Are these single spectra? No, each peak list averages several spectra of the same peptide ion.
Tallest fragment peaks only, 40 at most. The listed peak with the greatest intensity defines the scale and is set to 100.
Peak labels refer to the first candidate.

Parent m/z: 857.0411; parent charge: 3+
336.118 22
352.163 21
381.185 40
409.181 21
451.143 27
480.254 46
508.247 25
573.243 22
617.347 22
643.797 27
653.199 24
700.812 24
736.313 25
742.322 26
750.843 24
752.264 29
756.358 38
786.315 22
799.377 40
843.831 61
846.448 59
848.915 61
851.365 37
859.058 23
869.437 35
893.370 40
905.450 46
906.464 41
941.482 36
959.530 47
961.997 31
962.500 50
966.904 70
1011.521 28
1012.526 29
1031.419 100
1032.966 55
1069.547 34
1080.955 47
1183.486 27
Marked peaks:
FGF internal: 352.163
a(4): 381.185
b(4): 409.181
a(5): 480.254
b(5): 508.247
y(4): 573.243
y(5): 736.313
y(13)(2+): 786.315
y(14)(2+): 843.831
p-NH3(3+): 851.365
y(15)(2+): 893.370
y(16)(2+): 966.904
y(17)(2+): 1031.419
y(18)(2+): 1080.955
ID: GFGFVEFVDAYDASEAQYHM[Oxidation]NR (0.90)
PTMs: oxidation on M20
Backbone bonds with an ion: 8 of 21

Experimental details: The material is from Zea mays. Precursors were fragmented using CID.